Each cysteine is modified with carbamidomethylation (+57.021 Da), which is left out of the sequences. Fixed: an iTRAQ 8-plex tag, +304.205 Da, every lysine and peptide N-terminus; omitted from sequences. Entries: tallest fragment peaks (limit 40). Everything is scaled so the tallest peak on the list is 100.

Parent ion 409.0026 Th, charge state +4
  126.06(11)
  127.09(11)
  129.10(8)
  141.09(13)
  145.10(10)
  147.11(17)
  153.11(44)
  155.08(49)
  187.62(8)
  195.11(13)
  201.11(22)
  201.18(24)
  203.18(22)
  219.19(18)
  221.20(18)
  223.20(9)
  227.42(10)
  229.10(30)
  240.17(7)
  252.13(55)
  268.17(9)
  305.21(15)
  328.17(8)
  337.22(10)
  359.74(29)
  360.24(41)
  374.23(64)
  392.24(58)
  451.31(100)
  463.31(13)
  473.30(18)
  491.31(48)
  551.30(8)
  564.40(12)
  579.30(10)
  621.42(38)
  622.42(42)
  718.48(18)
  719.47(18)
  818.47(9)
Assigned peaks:
451.31,y1 +K
564.40,y2 +I
621.42,y3 +G
718.48,y4 +P
359.74,y4^2+
392.24,b1 +S
491.31,b2 +V
818.47,b5 +PMV
473.30,b2-18
463.31,a2
252.13,int. PPG
268.17,int. PGI
328.17,int. VPM
305.21,cleaved tag
Candidates: {"SVPMVPPGIK": "99%"}
Modifications: only the fixed ones; Chemical formula: C61[13C]14H129N17[15N]2O18S; Monoisotopic mass: 1631.9894 Da; Error: -5.0 ppm; Bond coverage: 7 of 9; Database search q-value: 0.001; Residues the ladder does not order: P3-V5

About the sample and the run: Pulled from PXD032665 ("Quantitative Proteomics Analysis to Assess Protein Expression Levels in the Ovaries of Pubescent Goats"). Material from Capra hircus was analysed. Sample details: strain: Anhui white goat; material: ovary; itraq mix: prepubertal and pubertal ovaries. Digestion: trypsin. Data were collected on Q Exactive HF.